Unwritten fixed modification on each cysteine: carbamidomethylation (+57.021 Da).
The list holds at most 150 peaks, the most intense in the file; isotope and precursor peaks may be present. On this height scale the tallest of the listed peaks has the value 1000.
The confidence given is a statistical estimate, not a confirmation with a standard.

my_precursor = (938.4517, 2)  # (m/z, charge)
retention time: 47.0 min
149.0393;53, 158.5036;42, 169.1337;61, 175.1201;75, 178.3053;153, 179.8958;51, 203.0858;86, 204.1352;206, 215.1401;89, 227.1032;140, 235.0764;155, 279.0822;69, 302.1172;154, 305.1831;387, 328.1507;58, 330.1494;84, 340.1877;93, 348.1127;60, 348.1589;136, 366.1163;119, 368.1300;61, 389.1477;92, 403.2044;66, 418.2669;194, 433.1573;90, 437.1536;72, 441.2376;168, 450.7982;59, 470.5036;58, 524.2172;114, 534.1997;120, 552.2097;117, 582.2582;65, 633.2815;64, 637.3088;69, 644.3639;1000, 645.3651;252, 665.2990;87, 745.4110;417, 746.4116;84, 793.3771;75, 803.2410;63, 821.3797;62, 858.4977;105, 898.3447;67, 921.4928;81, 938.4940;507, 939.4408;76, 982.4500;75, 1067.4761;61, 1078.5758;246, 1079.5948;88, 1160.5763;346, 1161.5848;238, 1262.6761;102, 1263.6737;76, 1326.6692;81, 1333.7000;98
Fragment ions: 204.1352 = y2 +GK; 305.1831 = y3 +T; 418.2669 = y4 +I; 644.3639 = y6 +PE; 745.4110 = y7 +T; 858.4977 = y8 +I; 1078.5758 = y10 +GY; 1326.6692 = y12 +TM[Oxidation]; 348.1589 = b3 +ISM[Oxidation]; 1333.7000 = y13-CH4SO; 330.1494 = b3-H2O; 633.2815 = b6-H2O; 203.0858 = internal MA; 215.1401 = internal IT; 227.1032 = internal PE; 235.0764 = internal SM[Oxidation]; 279.0822 = internal M[Oxidation]M; 328.1507 = internal TPE; 340.1877 = internal PEI; 366.1163 = internal SM[Oxidation]M; 368.1300 = internal M[Oxidation]GY; 437.1536 = internal SM[Oxidation]MA; 441.2376 = internal ITPE; 645.3651 = y6 13C; 746.4116 = y7 13C
Top hit: ISM[Oxidation]MATM[Oxidation]GYITPEITGK
Posterior probability: 0.98
Molecular formula: C80H134N18O27S3; Precursor error: +3.2 ppm; Backbone bonds with an ion: 9 of 16; Precursor neutral mass: 1874.889 Da; Residues the ladder does not order: I1-M3, M4-A5, T6-M7, G8-Y9, P12-E13, G16-K17

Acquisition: enzyme=trypsin. The spectra were recorded on Orbitrap Fusion Lumos.